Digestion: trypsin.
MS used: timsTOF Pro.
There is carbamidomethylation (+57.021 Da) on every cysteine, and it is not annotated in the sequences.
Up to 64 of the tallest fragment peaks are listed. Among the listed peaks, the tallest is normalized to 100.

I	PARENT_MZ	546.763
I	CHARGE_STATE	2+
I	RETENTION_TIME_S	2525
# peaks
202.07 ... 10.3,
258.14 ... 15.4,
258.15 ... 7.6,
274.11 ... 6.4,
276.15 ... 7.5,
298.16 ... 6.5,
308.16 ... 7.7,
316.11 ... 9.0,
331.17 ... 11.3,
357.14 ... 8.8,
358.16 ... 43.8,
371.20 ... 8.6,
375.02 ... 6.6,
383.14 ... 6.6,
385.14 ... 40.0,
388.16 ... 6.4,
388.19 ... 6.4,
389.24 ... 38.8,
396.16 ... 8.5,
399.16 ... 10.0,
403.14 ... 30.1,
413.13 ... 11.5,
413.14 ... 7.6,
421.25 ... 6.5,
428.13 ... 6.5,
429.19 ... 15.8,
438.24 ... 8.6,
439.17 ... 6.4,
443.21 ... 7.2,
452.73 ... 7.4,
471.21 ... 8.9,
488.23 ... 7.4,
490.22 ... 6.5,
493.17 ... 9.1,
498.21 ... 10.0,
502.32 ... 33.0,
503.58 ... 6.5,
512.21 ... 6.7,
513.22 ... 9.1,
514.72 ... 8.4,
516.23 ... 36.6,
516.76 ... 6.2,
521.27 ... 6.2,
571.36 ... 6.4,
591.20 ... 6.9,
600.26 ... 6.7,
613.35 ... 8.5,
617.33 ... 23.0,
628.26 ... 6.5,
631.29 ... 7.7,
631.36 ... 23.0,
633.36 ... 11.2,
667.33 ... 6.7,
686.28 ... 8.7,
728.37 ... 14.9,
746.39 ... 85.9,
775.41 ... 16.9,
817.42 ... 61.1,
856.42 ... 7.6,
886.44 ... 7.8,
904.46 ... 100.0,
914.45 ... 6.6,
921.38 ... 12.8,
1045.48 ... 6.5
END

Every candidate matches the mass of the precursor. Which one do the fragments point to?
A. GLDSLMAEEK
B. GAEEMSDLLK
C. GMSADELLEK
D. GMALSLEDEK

Select C (GMSADELLEK). Matched b and y ions per candidate: 1 for A, 0 for B, 9 for C and 3 for D.

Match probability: 99%
What each peak is: y2-H2O at 258.14; y2 at 276.15; int(ADE) at 316.11; int(DEL) at 358.16; y3 at 389.24; int(SADE) at 403.14; y8^2 at 452.73; y4 at 502.32; b6 at 591.20; y5-H2O at 613.35; y5 at 631.36; b7-H2O at 686.28; y6-H2O at 728.37; y6 at 746.39; y7 at 817.42; y8-H2O at 886.44; y8 at 904.46